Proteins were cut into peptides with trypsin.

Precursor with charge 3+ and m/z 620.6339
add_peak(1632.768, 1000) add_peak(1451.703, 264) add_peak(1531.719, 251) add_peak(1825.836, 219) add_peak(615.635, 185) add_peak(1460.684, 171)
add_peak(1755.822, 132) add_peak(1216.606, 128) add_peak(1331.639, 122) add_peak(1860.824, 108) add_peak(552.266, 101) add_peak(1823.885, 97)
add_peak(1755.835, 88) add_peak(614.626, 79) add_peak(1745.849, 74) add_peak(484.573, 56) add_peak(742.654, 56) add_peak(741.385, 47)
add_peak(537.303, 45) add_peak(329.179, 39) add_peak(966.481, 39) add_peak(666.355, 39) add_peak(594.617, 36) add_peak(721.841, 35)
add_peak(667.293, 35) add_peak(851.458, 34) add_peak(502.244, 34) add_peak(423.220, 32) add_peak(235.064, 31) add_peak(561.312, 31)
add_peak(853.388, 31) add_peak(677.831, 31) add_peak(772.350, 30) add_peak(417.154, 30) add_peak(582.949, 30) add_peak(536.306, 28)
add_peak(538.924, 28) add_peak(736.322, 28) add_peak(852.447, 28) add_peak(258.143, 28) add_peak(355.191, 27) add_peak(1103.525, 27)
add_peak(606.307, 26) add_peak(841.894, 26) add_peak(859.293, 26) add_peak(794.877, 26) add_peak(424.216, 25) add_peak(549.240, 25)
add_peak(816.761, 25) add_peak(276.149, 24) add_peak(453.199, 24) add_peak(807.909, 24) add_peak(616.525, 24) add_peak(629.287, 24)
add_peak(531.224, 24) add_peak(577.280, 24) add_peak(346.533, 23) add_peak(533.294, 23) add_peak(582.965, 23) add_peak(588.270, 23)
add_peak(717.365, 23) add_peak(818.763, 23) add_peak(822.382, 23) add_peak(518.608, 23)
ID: NLTAEDIHDSVELFEK
Reliability: 99%
Modified residues: none | Bonds covered: 12 of 15 | Residues whose order the peaks leave open: S10-E12, E15-K16
Labelled peaks:
  258.14 y2-H2O
  276.15 y2
  329.18 b3
  423.22 y3
  536.31 y4
  552.27 y9^2+
  614.63 precursor-H2O^3+
  721.84 y12-H2O^2+
  851.46 y7
  966.48 y8
  1103.53 y9
  1216.61 y10
  1331.64 y11
  1460.68 y12
  1531.72 y13
  1632.77 y14
  1745.85 y15